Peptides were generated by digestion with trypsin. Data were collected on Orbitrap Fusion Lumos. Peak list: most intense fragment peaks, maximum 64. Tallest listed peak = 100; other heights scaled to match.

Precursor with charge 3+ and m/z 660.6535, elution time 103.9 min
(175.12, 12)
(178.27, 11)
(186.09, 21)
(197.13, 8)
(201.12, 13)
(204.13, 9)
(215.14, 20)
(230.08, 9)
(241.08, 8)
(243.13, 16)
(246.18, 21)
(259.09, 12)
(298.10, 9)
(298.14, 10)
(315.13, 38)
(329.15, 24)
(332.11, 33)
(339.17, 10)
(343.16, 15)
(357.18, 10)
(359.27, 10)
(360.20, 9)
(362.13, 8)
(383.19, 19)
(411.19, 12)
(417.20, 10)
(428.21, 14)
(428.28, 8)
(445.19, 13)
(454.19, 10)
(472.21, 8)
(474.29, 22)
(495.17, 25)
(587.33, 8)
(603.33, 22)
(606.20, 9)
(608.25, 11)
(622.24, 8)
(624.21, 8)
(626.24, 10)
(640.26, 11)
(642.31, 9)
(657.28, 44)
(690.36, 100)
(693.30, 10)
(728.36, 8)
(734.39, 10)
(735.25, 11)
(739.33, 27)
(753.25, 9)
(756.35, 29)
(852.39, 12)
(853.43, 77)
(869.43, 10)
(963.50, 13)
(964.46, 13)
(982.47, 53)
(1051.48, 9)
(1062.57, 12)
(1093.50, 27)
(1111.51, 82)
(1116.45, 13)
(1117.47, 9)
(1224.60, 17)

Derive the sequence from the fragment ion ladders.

With a charge of 3+, the precursor at m/z 660.6535 amounts to 1978.939 Da as a neutral molecule.

The y ladder begins at 19.018 (water plus a proton) and is read from the C-terminus:
y2 246.18: +227.16 = possibly K + V
y3 359.27: +113.09 = L/I
y4 474.29: +115.02 = D
y5 603.33: +129.04 = E
y6 690.36: +87.03 = S
y7 853.43: +163.07 = Y
y8 982.47: +129.04 = E
y9 1111.51: +129.04 = E
y10 1224.60: +113.09 = L/I
Gap from the last y ion to MH+: 755.35 = an unassigned stretch

b ions read from the N-terminal end; the starting point is a proton (1.007):
b2 186.09: +185.08 = possibly A + N, or G + Q
b3 315.13: +129.04 = E
b4 428.21: +113.08 = L/I
b6 657.28: +229.07 = possibly D + N
b7 756.35: +99.07 = V
b8 869.43: +113.08 = L/I

Sequence with mass gaps: (185.08 Da)EL(229.07 Da)VLEEYSEDL(227.16 Da). Each L may be isoleucine.

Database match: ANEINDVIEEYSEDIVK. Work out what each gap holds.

Gap 185.08 -> AN (185.080)
Gap 229.07 -> ND (229.070)
Gap 227.16 -> VK (227.163)
The whole peptide comes to 1978.937 Da, against 1978.939 measured.

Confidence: firm
Matched peaks:
- 246.18: y2
- 359.27: y3
- 474.29: y4
- 603.33: y5
- 690.36: y6
- 853.43: y7
- 982.47: y8
- 1111.51: y9
- 1224.60: y10
- 186.09: b2
- 315.13: b3
- 428.21: b4
- 657.28: b6
- 756.35: b7
- 869.43: b8
- 964.46: y8-H2O
- 1093.50: y9-H2O
- 298.10: b3-NH3
- 411.19: b4-NH3
- 640.26: b6-NH3
- 739.33: b7-NH3
- 728.36: a7
- 215.14: internal EI-CO
- 230.08: internal ND
- 241.08: internal EE-H2O
- 243.13: internal EI
- 259.09: internal EE
- 329.15: internal NDV
- 332.11: internal SED
- 339.17: internal NEI-H2O
- 343.16: internal IND
- 357.18: internal NEI
- 445.19: internal SEDI
- 472.21: internal EIND
- 495.17: internal YSED
Likely interfering peptide: LSC(+57.02)FGQLIVTQFQVGAGR (3+), giving y1 175.12, b2 201.12, y4 360.20, b6 693.30, y7 734.39, y9 963.50, y10 1062.57